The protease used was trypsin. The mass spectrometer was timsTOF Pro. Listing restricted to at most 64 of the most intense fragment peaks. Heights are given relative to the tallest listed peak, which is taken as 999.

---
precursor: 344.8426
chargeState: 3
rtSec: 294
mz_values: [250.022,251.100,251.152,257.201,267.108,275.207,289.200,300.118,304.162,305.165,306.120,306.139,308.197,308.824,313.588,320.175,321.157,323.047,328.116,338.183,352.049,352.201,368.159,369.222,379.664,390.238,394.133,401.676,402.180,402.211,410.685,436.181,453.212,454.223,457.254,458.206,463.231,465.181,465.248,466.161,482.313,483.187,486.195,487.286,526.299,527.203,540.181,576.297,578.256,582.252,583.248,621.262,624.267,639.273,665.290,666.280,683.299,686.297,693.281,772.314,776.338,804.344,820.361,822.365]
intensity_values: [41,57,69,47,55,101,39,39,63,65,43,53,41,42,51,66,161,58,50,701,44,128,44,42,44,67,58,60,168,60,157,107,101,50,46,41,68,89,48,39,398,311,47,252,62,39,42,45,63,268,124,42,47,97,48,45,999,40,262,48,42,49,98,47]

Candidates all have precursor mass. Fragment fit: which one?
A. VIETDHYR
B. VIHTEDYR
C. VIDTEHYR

The answer is B. Per candidate, the matched b and y ions number 3 for A, 6 for B and 3 for C.

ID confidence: 0.99
Peak identities: 338.183: y2 | 453.212: y3 | 582.252: y4 | 683.299: y5 | 820.361: y6 | 410.685: y6++ | 320.175: y2-H2O | 321.157: y2-NH3 | 436.181: y3-NH3 | 665.290: y5-H2O | 666.280: y5-NH3 | 401.676: y6-H2O++ | 251.152: int(IH) | 352.201: int(IHT) | 368.159: int(HTE) | 483.187: int(HTED)